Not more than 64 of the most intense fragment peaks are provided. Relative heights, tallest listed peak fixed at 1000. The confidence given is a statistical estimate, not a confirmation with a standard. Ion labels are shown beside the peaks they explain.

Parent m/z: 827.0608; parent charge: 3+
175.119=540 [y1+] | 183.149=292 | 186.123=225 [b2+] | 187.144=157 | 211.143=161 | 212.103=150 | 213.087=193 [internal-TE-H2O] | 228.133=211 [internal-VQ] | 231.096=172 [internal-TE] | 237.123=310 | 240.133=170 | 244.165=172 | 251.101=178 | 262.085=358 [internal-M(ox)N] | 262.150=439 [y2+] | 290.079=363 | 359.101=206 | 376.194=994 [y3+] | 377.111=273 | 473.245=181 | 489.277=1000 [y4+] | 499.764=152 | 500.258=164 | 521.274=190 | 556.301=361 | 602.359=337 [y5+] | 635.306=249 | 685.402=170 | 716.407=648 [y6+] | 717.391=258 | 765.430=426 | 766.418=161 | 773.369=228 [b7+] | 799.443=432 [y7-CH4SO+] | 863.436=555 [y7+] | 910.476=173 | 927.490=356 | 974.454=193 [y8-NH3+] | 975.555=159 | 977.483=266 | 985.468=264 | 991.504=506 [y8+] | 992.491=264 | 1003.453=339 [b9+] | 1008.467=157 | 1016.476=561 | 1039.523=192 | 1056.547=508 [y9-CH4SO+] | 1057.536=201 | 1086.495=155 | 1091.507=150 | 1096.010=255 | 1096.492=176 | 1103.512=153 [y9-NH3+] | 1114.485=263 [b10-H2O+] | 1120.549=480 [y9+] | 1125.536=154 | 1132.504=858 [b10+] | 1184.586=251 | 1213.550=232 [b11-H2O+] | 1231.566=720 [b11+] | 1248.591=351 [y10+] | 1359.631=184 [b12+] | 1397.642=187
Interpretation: GKLTEDEETEVQEQM(ox)NLLNSR
Est. probability: 99%
Close rivals: none found
PTMs: oxidation on M15
Theoretical neutral mass: 2478.1544 Da
Error: +2.5 ppm
Explained intensity: 56%
Bond coverage: 14 of 20
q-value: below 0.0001
Species: Rattus norvegicus
Precursor neutral mass: 2478.161 Da
Stretches of unproven order: G1-K2, L3-E7, E8-T9

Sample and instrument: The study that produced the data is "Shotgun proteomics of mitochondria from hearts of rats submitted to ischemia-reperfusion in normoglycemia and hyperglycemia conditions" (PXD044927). Sample: Rattus norvegicus. Proteins were cut into peptides with trypsin. The measurements were made on Q Exactive HF.